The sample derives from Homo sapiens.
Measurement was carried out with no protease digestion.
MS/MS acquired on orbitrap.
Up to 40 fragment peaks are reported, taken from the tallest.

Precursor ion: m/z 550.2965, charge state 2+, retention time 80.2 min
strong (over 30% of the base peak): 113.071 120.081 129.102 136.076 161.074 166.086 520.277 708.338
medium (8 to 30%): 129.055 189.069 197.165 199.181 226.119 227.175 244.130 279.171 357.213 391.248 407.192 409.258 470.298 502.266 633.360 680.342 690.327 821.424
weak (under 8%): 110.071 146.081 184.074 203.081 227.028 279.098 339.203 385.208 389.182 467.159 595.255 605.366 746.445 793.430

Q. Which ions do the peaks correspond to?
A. 166.086 = y1 | 279.171 = y2 | 189.069 = b2 | 467.159 = b4 | 595.255 = b5 | 708.338 = b6 | 821.424 = b7 | 690.327 = b6-H2O | 161.074 = a2 | 680.342 = a6 | 793.430 = a7 | 199.181 = internal IL-CO | 227.175 = internal IL | 244.130 = internal DK | 279.098 = internal YD | 357.213 = internal DKI | 407.192 = internal YDK | 470.298 = internal DKIL | 520.277 = internal YDKI | 120.081 = Imm-F | 136.076 = Imm-Y

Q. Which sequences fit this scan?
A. {"GMYDKILLF": 0.99}